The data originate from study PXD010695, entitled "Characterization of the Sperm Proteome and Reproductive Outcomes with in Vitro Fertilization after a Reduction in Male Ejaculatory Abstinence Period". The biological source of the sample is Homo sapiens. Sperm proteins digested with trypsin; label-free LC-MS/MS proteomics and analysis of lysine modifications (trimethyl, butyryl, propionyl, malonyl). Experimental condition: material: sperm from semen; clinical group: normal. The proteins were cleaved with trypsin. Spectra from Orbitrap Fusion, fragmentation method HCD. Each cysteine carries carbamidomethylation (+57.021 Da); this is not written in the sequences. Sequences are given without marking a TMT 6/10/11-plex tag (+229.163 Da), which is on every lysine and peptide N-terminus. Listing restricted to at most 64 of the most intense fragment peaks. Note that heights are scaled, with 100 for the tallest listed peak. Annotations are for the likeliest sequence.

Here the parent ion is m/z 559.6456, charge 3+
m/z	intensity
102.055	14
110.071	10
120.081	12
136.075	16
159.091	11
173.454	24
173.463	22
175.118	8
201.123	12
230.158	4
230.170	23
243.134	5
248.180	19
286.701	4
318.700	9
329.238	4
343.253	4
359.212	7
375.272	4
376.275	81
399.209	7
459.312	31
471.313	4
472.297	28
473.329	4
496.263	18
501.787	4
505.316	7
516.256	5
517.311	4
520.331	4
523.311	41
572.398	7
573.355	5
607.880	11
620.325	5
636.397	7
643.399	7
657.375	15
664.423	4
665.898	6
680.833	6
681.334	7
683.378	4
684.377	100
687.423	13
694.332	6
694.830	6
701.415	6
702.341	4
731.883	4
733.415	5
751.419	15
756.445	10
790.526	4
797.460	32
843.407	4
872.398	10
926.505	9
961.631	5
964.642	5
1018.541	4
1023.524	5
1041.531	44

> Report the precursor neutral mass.
Neutral mass = 3 × (m/z − 1.00728) = 1675.915 Da.

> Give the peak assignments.
  376.275 y1
  523.311 y2
  636.397 y3
  318.700 y3^2
  751.419 y4
  359.212 b1
  472.297 b2
  684.377 b4
  797.460 b5
  926.505 b6
  1041.531 b7
  459.312 y2-CH4SO
  572.398 y3-CH4SO
  286.701 y3-CH4SO^2
  687.423 y4-CH4SO
  733.415 y4-H2O
  1023.524 b7-H2O
  243.134 int(LE)
  102.055 imm(E)
  230.170 cleaved tag

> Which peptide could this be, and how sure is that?
ELPDLEDLM[+15.9949]K
Conf.: 99%